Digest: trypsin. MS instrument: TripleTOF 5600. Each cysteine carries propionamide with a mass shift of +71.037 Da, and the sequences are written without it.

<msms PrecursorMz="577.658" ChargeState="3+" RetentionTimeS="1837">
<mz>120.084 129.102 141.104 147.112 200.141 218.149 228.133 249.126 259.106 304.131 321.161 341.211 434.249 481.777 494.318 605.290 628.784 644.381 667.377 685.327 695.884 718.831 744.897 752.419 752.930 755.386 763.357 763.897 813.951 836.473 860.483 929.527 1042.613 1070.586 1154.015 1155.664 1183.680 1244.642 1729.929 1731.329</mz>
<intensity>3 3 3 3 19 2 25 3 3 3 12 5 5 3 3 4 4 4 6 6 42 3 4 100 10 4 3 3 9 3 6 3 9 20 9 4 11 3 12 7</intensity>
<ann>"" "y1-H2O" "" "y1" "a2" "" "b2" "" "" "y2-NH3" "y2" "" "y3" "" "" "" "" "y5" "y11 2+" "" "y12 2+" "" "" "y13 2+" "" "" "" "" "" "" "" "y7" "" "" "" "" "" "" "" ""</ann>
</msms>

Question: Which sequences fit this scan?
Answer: NILGGTVFREPIICK (almost certain, 99%)

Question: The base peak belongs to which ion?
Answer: Identity of m/z 752.419: y13 2+ - the last 13 residues (LGGTVFREPIICK), charge 2+.

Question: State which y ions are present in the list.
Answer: y1, y2, y3, y5, y7, y11, y12 and y13.

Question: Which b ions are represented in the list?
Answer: b2.